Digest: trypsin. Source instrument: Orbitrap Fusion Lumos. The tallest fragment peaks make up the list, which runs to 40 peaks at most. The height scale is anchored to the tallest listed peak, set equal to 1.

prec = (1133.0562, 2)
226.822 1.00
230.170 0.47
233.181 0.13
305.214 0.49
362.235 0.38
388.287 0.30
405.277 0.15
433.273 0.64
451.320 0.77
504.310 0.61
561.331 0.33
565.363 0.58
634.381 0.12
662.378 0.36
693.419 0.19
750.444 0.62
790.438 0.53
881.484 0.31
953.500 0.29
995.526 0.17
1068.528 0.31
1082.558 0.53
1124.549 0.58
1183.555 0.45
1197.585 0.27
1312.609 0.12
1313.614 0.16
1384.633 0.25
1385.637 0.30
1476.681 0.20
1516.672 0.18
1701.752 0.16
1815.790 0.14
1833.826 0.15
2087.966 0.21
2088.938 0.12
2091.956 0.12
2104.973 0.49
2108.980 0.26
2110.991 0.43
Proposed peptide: [+304.2071]-GAAGTQYDDSNMGQNK[+304.2071]
How sure: 0.99
PTMs: a TMTpro tag on the N-terminus and a TMTpro tag on K16 | Chemical formula: C81[13C]14H151N23[15N]4O34S | Bond coverage: 15 of 15 | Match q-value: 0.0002 | Order not fixed by the main ion series: none
Annotation:
intact tag	305.214
b1	362.235
a2	405.277
b2	433.273
y1	451.320
b3	504.310
b4	561.331
y2	565.363
a5	634.381
b5	662.378
y3	693.419
y4	750.444
b6	790.438
y5	881.484
b7	953.500
y6	995.526
b8	1068.528
y7	1082.558
precursor-NH3++	1124.549
b9	1183.555
y8	1197.585
y9	1312.609
y9 13C	1313.614
b11	1384.633
b11 13C	1385.637